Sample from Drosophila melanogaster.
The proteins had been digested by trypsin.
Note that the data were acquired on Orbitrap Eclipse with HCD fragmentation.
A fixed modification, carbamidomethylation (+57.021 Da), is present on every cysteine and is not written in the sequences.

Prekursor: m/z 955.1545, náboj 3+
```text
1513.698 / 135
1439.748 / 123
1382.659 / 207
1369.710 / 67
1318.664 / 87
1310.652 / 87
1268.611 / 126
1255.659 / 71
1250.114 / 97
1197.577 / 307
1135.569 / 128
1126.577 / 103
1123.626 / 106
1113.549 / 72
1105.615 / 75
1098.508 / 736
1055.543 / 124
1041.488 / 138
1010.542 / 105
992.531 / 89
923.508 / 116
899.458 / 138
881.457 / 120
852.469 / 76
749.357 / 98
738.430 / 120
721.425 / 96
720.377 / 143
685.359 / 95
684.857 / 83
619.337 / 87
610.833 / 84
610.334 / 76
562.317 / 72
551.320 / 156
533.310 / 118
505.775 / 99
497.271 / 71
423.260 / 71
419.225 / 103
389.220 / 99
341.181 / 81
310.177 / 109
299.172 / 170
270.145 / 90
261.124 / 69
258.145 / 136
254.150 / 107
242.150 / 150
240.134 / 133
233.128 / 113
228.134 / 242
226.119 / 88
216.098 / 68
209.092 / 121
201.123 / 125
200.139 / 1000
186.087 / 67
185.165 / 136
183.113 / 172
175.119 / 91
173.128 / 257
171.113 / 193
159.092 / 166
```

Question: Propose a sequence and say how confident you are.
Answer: NIPYKVIHNASIMNAVGCCGLQLYK (99%)

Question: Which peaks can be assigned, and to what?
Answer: y2 310.177, y3 423.260, y4 551.320, y6 721.425, y7 881.457, y8 1041.488, y9 1098.508, y10 1197.577, y11 1268.611, y12 1382.659, y13 1513.698, y23 2+ 1318.664, b2 228.134, b11 2+ 619.337, y4-H2O 533.310, b11-H2O 2+ 610.334, a2 200.139, internal-AV 171.113, internal-SI-CO 173.128, internal-SI-H2O 183.113, internal-NA 186.087, internal-SI 201.123, internal-PY-CO 233.128, internal-LQ 242.150, internal-PY 261.124, internal-GLQ 299.172, internal-PYK 389.220, internal-PYKVIH 738.430, b11-H2O 2+ 13C 610.833

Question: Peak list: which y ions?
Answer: y2, y3, y4, y6, y7, y8, y9, y10, y11, y12, y13 and y23.

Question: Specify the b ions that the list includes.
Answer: b2 and b11.

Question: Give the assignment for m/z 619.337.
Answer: The signal at m/z 619.337 is annotated b11 2+: the first 11 residues (NIPYKVIHNAS), charge 2+.